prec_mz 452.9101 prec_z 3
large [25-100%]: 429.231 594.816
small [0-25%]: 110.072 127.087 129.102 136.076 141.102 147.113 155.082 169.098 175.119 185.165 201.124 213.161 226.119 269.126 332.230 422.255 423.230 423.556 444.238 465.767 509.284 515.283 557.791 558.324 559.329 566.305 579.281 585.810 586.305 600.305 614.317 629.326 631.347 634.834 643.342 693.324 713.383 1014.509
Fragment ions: 175.119 -> y1 +R; 631.347 -> y4 +HYR; 422.255 -> y6^2+ +IV; 465.767 -> y7^2+ +S; 509.284 -> y8^2+ +S; 566.305 -> y9^2+ +N; 594.816 -> y10^2+ +G; 643.342 -> y11^2+ +P; 429.231 -> y11^3+; 169.098 -> b2 +AP; 226.119 -> b3 +G; 614.317 -> y4-17; 713.383 -> y5-17; 557.791 -> y9-17^2+; 585.810 -> y10-18^2+; 586.305 -> y10-17^2+; 634.834 -> y11-17^2+; 141.102 -> a2; 127.087 -> internal PG-28; 155.082 -> internal PG; 185.165 -> internal IV-28; 201.124 -> internal SI; 213.161 -> internal IV; 269.126 -> internal PGN; 110.072 -> imm H; 136.076 -> imm Y
Sequences that fit: {"APGNSSIVHYRR": "99%"}
Mass error: +1.9 ppm
Share of listed intensity explained: 81%
Bond coverage: 8 of 11
From protein: Large ribosomal subunit protein eL34 (rpl34e, Q6LZK0)
Taxon: Methanococcus maripaludis
Neutral mass: 1355.708 Da

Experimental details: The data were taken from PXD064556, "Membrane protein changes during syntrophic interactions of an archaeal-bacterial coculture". The study covers Nitratidesulfovibrio vulgaris str. Hildenborough and Methanococcus maripaludis S2. The study examines how membrane proteins change when the methanogenic archaeon Methanococcus maripaludis grows in syntrophic coculture with the bacterium Desulfovibrio vulgaris. Monocultures of each partner and cocultures were grown anaerobically in CCMA medium to stationary phase, in 5 biological replicates each, and analysed by label-free proteomics. The sample: treatment: monoculture; material: whole cells; medium: CCMA medium, anaerobic, 37 °C; time: stationary phase. The protein sample was treated with trypsin for digestion. Measured on Orbitrap Exploris 480 (HCD).